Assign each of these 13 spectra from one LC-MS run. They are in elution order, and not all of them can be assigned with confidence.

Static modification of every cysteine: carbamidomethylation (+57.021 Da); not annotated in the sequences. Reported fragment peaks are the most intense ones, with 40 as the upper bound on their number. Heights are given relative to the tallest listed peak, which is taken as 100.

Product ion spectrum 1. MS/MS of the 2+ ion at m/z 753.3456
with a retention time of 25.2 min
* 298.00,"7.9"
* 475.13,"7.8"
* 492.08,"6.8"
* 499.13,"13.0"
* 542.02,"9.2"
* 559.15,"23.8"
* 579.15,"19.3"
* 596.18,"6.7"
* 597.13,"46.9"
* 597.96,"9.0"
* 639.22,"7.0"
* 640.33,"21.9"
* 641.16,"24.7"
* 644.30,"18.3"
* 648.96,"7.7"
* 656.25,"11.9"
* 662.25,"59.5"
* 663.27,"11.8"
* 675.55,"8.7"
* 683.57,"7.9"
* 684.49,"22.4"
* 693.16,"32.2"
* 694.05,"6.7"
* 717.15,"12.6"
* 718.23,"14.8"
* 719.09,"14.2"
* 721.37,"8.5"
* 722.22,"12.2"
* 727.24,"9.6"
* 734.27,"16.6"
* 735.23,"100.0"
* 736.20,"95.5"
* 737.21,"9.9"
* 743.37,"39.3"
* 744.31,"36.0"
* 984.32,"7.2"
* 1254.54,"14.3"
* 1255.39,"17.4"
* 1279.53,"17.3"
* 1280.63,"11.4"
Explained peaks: no assignments
Matches: unknown
Neutral mass: 1504.677 Da

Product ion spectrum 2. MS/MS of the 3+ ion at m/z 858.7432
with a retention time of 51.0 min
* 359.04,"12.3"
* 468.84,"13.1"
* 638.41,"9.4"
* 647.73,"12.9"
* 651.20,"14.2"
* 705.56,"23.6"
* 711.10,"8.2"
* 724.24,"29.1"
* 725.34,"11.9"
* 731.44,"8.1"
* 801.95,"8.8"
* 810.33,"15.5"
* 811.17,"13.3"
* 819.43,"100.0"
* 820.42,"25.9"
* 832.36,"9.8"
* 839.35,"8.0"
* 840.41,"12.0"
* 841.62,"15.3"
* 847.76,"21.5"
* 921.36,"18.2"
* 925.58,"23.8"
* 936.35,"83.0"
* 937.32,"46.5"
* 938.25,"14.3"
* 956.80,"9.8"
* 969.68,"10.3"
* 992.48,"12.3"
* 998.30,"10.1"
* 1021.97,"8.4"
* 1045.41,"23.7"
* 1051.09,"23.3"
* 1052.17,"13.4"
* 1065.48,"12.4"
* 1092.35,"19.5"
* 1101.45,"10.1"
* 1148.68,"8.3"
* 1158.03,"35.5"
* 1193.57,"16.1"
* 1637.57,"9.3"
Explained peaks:
724.24  y6
839.35  y7 +N[+0.9840]
936.35  y8 +P
468.84  y8²⁺
647.73  b12²⁺
705.56  b13²⁺ +D
1637.57  b15 +LD
819.43  b15²⁺
925.58  b17²⁺ +PN[+0.9840]
998.30  b18-NH3²⁺ or b18-H2O²⁺
1065.48  b9 or y19²⁺
725.34  y6+i
Matches:
1. TDLNHENLKGGDDLDPN[+0.9840]YVLSSR isolated at M+1 [fairly high, 90%]
Neutral mass: 2573.208 Da (M+1 peak)

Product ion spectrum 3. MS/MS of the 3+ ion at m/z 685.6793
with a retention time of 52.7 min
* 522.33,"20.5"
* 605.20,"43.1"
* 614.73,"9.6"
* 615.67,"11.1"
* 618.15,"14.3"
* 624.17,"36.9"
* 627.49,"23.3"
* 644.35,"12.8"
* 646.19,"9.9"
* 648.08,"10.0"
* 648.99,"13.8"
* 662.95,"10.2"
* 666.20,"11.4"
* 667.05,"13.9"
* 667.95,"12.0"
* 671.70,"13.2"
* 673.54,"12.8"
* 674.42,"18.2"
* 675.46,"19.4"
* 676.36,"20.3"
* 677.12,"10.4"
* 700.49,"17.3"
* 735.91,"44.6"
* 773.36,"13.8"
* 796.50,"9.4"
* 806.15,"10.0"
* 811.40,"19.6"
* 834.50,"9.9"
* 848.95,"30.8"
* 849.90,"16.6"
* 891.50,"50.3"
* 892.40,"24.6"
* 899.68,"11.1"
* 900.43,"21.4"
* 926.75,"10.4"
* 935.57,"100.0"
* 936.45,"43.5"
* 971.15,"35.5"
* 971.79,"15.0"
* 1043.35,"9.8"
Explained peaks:
1043.35  y9
615.67  y11²⁺ +GQ[+0.9840]
671.70  y12²⁺ +I
700.49  y13²⁺ +G
735.91  y14²⁺ +A
900.43  y17²⁺ +TNL
935.57  y18²⁺ +A
624.17  y18³⁺
971.15  y19²⁺ +A
Matches:
1. IAATNLAGIGQ[+0.9840]PSDPSEHFK isolated at M+1 [medium, 75%]
2. IAATN[+0.9840]LAGIGQPSDPSEHFK isolated at M+1 [very low, 5%]
Neutral mass: 2054.016 Da (M+1 peak)

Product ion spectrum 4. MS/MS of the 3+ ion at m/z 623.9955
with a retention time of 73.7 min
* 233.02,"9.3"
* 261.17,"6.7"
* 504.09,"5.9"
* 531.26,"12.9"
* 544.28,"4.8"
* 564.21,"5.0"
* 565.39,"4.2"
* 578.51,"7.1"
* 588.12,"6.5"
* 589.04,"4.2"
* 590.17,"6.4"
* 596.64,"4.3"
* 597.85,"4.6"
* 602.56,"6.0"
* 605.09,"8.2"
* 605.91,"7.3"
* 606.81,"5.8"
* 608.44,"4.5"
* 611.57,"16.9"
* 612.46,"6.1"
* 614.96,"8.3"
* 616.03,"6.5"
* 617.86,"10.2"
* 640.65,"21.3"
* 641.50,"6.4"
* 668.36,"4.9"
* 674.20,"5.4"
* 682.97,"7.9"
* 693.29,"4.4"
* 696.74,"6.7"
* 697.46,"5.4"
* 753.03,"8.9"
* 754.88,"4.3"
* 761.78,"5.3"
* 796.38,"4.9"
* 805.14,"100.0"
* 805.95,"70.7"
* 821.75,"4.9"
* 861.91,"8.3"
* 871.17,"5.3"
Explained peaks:
605.09  y10²⁺
640.65  y11²⁺ +A
697.46  y12²⁺ +L
805.14  y14²⁺ +SE
861.91  y15²⁺ +L
261.17  b2 +FL
590.17  b5 +SEL
753.03  y13-H2O²⁺
233.02  a2
Matches:
1. FLSELAQLEEN[+0.9840]VHLAR [low, 45%]
2. FLSELAQ[+0.9840]LEENVHLAR [very low, 25%]
Positional isomers that this scan does not fully resolve.
Neutral mass: 1868.965 Da

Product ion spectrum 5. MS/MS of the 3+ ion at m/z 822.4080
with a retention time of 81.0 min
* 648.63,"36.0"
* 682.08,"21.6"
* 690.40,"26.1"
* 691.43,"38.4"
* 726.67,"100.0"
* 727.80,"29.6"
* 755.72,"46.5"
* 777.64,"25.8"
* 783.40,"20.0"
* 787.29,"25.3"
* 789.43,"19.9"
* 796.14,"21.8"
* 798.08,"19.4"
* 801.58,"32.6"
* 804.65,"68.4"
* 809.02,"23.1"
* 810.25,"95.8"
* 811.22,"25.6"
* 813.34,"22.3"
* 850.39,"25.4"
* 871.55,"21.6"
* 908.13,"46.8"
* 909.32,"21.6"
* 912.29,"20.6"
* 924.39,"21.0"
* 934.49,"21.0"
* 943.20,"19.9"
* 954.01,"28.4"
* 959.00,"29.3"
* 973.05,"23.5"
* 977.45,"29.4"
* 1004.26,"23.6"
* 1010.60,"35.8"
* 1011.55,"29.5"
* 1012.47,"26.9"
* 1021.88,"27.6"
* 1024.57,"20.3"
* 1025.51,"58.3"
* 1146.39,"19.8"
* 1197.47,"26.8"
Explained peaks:
690.40  y14²⁺
804.65  y16²⁺ +DL
810.25  b17²⁺
Matches:
1. LPTSPSGSEDLSSVSSSPTSSPKTK isolated at M+2 [low, 50%]
Neutral mass: 2464.202 Da (M+2 peak)

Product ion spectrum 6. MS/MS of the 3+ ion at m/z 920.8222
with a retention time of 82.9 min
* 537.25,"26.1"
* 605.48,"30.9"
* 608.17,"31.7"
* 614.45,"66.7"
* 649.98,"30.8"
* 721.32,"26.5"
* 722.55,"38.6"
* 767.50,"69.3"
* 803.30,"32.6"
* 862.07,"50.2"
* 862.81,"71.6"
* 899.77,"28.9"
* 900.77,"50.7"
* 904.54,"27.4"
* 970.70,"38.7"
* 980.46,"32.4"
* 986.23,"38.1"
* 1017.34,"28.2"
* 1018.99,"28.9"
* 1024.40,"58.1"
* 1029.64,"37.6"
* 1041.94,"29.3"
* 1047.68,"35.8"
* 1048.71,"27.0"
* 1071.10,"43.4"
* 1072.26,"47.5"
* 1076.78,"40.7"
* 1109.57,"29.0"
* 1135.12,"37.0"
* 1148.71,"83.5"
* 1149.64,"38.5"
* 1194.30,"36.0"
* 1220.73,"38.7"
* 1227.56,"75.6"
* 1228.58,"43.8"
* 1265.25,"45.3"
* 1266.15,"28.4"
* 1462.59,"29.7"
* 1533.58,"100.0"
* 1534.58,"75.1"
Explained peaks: no assignments
Matches: unassigned
Neutral mass: 2759.445 Da

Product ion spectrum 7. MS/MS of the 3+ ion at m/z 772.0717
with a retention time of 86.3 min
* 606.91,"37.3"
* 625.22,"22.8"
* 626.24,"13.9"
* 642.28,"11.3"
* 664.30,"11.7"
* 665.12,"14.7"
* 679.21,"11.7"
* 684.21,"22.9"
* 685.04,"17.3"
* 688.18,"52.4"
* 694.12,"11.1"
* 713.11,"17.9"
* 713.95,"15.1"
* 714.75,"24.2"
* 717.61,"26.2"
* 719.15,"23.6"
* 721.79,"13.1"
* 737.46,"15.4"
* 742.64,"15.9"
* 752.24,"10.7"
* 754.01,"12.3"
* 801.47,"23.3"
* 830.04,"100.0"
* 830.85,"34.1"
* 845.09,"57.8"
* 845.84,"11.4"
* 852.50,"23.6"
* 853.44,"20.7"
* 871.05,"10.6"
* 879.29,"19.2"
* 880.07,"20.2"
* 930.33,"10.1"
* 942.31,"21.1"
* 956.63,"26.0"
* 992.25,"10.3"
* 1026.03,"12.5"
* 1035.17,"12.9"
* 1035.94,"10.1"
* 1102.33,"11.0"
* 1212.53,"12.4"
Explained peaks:
1212.53  y11
606.91  y11²⁺
642.28  y12²⁺ +A
845.09  y15²⁺ +NMC
930.33  y17²⁺ +GL
1035.17  y19²⁺ +PI
625.22  b6
992.25  b18²⁺
852.50  b8-H2O
Matches:
1. MLPIGLNMCAPTDQDLIVLAK isolated at M+1 [low, 50%]
Neutral mass: 2313.193 Da (M+1 peak)

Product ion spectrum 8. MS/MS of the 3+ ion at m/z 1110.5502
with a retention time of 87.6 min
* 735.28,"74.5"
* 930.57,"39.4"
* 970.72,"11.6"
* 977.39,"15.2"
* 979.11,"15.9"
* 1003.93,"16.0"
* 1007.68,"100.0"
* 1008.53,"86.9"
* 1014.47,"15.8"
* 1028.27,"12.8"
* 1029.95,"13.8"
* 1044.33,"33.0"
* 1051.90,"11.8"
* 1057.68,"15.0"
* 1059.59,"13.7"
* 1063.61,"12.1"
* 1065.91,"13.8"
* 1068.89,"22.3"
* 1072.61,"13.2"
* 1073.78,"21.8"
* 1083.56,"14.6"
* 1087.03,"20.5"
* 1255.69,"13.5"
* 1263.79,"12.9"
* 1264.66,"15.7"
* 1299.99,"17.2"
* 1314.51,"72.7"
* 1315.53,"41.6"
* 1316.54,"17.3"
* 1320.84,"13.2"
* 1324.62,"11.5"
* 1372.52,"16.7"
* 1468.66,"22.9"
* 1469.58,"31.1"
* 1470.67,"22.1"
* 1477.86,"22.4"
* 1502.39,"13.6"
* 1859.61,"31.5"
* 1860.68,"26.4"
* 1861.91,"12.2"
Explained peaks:
1372.52  y12
1469.58  y13 +P
735.28  y13²⁺
1007.68  y17²⁺
1057.68  y18²⁺ +V
1263.79  y22²⁺
1320.84  y23²⁺ +L
1044.33  y27³⁺
1314.51  b12
1859.61  b16
930.57  b16²⁺
979.11  b17²⁺ +P
1468.66  b26-NH3²⁺ or b26-H2O²⁺
1315.53  b12+i
1470.67  y13+i
1860.68  b16+i
Matches:
1. VVQCSDLGLDKVPWDFPPDTTLLDLQNN[+0.9840]K isolated at M+1 [medium, 80%]
Neutral mass: 3328.629 Da (M+1 peak)

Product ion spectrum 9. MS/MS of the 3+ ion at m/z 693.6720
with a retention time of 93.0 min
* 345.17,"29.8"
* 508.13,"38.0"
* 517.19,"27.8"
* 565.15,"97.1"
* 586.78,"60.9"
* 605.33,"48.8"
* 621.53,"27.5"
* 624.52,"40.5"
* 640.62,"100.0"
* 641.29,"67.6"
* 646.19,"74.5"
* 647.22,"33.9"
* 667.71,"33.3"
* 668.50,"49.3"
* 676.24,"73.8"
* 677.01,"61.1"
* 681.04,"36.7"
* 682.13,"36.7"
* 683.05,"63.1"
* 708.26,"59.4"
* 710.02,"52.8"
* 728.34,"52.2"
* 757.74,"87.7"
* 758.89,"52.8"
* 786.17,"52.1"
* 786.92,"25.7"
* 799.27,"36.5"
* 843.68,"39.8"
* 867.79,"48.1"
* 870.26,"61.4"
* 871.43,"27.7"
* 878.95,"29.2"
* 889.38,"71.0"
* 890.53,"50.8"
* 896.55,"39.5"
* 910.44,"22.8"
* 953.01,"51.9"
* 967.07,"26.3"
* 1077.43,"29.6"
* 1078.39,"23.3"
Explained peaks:
345.17  y3 +GIR
508.13  y4 +Y
565.15  y5 +G
728.34  y6 +Y
799.27  y7 +A
870.26  y8 +A
605.33  b11²⁺
640.62  b12²⁺ +A
676.24  b13²⁺ +A
757.74  b14²⁺ +Y
786.17  b15²⁺ +G
867.79  b16²⁺ +Y
896.55  b17²⁺ +G
953.01  b18²⁺ +I
871.43  y8+i
Matches:
1. CFLDSMATLGLAAYGYGIR [fairly high, 90%]
Neutral mass: 2077.994 Da

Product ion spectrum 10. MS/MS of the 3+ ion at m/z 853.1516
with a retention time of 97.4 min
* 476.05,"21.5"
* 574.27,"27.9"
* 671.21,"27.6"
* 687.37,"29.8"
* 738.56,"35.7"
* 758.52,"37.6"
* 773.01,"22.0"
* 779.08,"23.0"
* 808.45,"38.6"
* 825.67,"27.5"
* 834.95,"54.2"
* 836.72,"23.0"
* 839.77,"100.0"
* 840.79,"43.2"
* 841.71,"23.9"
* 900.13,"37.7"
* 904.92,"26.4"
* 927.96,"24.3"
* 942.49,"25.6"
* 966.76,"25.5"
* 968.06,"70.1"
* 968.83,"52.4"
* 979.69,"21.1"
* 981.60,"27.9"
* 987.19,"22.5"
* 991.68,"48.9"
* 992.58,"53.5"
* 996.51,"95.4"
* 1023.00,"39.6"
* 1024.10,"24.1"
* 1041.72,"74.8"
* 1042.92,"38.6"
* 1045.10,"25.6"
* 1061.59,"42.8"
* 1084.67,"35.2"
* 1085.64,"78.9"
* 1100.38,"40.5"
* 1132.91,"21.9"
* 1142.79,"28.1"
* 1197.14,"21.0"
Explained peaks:
574.27  y6
687.37  y7 +L
758.52  y8 +A
942.49  y10 +AL
1100.38  y22²⁺
900.13  b17²⁺
1041.72  b20²⁺ +ALV
1197.14  b24-NH3²⁺ or b24-H2O²⁺
Matches:
1. NQDKNIVFSPLSISAALALVSLGAK isolated at M+1 [very low, 25%]
2. NQDKN[+0.9840]IVFSPLSISAALALVSLGAK [very low, 20%]
3. NQ[+0.9840]DKNIVFSPLSISAALALVSLGAK [very low, 20%]
4. N[+0.9840]QDKNIVFSPLSISAALALVSLGAK [very low, 15%]
Neutral mass: 2556.433 Da (M+1 peak)

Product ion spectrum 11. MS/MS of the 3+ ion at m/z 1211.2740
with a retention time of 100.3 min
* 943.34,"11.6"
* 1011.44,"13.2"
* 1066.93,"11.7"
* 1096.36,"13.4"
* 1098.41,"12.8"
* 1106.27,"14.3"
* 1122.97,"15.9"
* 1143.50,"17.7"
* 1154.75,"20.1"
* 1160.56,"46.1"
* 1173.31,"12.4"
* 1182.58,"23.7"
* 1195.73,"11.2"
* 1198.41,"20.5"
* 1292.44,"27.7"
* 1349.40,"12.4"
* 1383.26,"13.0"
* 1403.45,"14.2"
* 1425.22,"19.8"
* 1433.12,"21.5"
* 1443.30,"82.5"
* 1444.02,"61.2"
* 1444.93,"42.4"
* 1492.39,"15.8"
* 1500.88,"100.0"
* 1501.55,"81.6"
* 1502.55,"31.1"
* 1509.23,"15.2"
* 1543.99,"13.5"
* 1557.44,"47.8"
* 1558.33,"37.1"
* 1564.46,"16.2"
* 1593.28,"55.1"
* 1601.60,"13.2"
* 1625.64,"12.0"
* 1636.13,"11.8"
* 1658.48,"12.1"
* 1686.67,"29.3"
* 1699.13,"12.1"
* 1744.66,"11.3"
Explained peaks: no assignments
Matches: not identified
Neutral mass: 3630.800 Da

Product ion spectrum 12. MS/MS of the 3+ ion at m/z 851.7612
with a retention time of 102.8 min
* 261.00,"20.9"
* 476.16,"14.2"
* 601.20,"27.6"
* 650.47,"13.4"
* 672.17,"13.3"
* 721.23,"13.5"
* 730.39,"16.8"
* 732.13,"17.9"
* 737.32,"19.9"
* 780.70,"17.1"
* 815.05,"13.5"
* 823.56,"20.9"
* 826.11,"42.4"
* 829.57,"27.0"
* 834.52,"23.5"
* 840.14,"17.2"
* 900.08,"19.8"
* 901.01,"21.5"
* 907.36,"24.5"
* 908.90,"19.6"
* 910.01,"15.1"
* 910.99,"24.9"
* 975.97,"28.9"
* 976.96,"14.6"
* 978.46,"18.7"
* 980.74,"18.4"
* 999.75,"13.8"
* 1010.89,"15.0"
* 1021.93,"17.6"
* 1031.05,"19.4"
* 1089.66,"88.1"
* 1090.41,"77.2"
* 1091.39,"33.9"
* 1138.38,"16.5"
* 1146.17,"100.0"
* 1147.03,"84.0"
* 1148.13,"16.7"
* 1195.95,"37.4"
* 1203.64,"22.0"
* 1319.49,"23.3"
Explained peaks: no assignments
Matches: no confident match
Neutral mass: 2552.262 Da

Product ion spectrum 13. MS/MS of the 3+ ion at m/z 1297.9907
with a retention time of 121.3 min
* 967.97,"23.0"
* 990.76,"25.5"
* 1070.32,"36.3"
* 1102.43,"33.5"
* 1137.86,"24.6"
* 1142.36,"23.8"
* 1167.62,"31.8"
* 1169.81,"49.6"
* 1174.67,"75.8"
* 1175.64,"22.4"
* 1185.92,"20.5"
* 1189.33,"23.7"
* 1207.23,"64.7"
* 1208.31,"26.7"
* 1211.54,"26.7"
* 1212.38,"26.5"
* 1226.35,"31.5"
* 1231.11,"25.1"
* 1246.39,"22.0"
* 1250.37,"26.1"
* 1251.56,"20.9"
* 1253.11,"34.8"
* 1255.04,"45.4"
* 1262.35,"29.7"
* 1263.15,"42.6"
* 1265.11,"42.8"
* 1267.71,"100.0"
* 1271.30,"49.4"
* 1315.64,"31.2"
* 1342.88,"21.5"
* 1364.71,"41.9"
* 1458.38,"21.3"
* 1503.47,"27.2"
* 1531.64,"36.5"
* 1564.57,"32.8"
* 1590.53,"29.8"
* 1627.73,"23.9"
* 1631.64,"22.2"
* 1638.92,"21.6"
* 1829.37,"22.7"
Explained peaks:
1070.32  y20²⁺
1255.04  y24²⁺
1267.71  b11
1829.37  b34²⁺
1246.39  y24-H2O²⁺
1315.64  b24-H2O²⁺
Matches:
1. SDLYEVMQSTLDGLLSASLPVWLENHSAVTVVMASK isolated at M+1 [low, 60%]
Neutral mass: 3890.950 Da (M+1 peak)

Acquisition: For digestion, trypsin was used. Peptides were fragmented with CID. Low-resolution MS/MS; allow 0.5 m/z on fragment masses.